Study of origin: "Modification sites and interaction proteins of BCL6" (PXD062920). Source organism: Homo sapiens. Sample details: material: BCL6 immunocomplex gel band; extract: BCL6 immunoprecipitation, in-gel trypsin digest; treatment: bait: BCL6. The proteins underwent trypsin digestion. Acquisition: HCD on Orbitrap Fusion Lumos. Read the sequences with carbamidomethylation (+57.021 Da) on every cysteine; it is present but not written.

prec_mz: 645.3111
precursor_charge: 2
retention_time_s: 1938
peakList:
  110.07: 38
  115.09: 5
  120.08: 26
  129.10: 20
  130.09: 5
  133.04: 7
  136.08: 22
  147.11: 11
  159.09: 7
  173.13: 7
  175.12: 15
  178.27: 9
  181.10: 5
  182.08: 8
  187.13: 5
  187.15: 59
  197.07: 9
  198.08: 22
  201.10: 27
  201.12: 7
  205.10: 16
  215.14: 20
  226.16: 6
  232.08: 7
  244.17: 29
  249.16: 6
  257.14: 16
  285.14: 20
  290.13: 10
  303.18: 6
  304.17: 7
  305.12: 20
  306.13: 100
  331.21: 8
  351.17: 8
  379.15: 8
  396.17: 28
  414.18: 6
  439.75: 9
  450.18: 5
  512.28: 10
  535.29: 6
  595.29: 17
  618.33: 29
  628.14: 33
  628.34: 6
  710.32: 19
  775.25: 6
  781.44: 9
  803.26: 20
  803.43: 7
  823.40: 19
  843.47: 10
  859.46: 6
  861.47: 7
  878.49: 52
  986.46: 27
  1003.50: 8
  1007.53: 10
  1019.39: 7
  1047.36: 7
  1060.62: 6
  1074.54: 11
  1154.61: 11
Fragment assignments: 175.12 y1, 303.18 y3, 595.29 y5, 710.32 y6, 823.40 y7, 986.46 y8, 205.10 b2, 304.17 b3, 120.08 Imm-F, 136.08 Imm-Y
Peptide: FGVYLDYEAGR
Confidence: 99%
Modified residues: none | Monoisotopic mass: 1288.6088 Da | Precursor error: -0.9 ppm | Explained intensity: 18% | Cleavages seen: 7 of 10 | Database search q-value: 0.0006 | Protein's organism: Homo sapiens | Order taken from the database: F1-G2, Y7-E8, A9-G10